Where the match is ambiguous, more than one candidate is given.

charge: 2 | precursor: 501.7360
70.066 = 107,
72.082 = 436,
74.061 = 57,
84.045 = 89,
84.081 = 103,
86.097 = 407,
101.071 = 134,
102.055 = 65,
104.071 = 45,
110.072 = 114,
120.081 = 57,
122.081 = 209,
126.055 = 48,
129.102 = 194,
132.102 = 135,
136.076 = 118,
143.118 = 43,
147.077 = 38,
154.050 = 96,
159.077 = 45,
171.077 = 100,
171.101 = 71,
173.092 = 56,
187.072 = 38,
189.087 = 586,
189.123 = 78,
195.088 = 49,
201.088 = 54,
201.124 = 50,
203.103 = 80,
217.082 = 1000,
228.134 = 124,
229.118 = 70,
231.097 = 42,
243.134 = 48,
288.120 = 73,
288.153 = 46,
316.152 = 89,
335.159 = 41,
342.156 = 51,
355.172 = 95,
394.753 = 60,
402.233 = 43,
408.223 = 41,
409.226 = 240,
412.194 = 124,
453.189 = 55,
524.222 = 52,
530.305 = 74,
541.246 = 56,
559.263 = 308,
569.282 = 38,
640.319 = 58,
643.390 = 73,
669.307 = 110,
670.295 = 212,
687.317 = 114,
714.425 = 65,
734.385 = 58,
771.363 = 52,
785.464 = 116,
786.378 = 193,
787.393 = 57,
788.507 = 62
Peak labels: V immonium at 72.08, E-H2O immonium at 84.05, Q immonium at 101.07, E immonium at 102.06, H immonium at 110.07, F immonium at 120.08, y2 at 147.08, a2 at 189.09, GH internal at 195.09, EV-CO internal at 201.12, b2 at 217.08, VQ internal at 228.13, EV internal at 229.12, a3 at 288.15, b3 at 316.15, FGH internal at 342.16, y4 at 355.17, y5 at 412.19, y6 at 559.26, y7-NH3 at 670.30, y7 at 687.32
Proposed peptide: SEVQFGHAGA - very strong, 99%
Modified residues: none; Monoisotopic mass: 1001.4567 Da; Intensity explained: 50%; Backbone bonds with an ion: 6 of 9; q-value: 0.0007; Taxon: Homo sapiens; Measured neutral mass: 1001.457 Da

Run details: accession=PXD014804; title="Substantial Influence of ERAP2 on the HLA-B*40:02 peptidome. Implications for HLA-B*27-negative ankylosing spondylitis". Material from Homo sapiens was analysed. The sample: strain: HMy2.C1R transfected with HLA-B*40:02; material: B lymphoblastoid cells; extract: HLA class I-bound peptides (W6/32 immunoaffinity, acid elution). The experiment did not involve protease digestion of the sample. Spectra were recorded on Q Exactive using HCD fragmentation.